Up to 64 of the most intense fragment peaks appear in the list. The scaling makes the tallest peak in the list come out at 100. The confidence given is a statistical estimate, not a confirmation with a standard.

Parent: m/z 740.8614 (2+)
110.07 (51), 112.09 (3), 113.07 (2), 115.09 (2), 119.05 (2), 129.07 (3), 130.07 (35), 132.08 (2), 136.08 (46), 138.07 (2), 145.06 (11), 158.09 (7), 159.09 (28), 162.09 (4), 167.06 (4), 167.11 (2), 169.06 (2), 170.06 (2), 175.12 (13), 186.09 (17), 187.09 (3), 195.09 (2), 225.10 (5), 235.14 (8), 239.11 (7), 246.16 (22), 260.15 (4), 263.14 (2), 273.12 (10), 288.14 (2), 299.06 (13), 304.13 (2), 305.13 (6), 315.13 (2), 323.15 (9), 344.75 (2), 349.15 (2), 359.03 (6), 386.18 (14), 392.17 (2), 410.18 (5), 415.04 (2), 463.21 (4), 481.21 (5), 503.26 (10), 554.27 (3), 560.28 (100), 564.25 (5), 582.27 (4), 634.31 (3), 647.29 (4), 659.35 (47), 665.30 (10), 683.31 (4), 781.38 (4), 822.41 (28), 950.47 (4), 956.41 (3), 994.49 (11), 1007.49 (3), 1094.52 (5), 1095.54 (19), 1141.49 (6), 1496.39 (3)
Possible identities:
1) TFHTGGVFTGETAR | 0.90
Mods: none
Chemical formula: C65H97N19O21
Theoretical neutral mass: 1479.7106 Da
Error: -1.6 ppm
Share of listed intensity explained: 22%
Backbone bonds with an ion: 6 of 13
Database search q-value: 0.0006
Residues whose order the peaks leave open: T1-H3, G5-V7, T9-T12
Ion assignments:
Imm-H 110.07
Imm-R-NH3 112.09
y1-NH3 158.09
y1 175.12
y2 246.16
b3 386.18
y6 634.31
y7 781.38
y10 994.49
y11 1095.54

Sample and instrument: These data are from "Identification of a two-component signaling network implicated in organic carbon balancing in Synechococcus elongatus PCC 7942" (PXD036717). Source species: Synechococcus elongatus PCC 7942 = FACHB-805. Recorded for this sample: strain: PCC 7942; material: cells; genotype: sucrose export strain (CscB-SPS); extract: streptavidin-enriched biotinylated proteins; comparison: NblS-APEX2 bait versus parent strain without fusion. The peptides come from proteins digested with trypsin. The instrument in this experiment was Q Exactive. Peaks come from MaxQuant's processed lists, in which most multiply charged fragments are given as 1+.